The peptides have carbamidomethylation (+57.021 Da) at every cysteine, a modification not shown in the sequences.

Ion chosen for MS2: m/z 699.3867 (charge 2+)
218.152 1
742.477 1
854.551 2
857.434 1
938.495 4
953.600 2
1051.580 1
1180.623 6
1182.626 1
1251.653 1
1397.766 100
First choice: [Gln->pyro-Glu]-QISVIREEIEAK, probability 0.90
Modifications: cyclisation to pyroglutamate on the N-terminus | Elemental formula: C61H104N16O21 | Matched intensity: 95% | Species: Flavobacterium johnsoniae | Precursor neutral mass: 1396.759 Da | Residues the ladder does not order: Q1-E8
Fragment matches: 218.152: y(2) +AK, 938.495: b(8), 1051.580: b(9) +I, 1180.623: b(10) +E, 1251.653: b(11) +A, 857.434: y(7)-NH3, 1397.766: prec

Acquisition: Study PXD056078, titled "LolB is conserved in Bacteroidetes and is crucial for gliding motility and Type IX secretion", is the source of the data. The sample material stems from Flavobacterium johnsoniae. The enzyme used for digestion was trypsin. What were the spectra measured on? timsTOF Pro.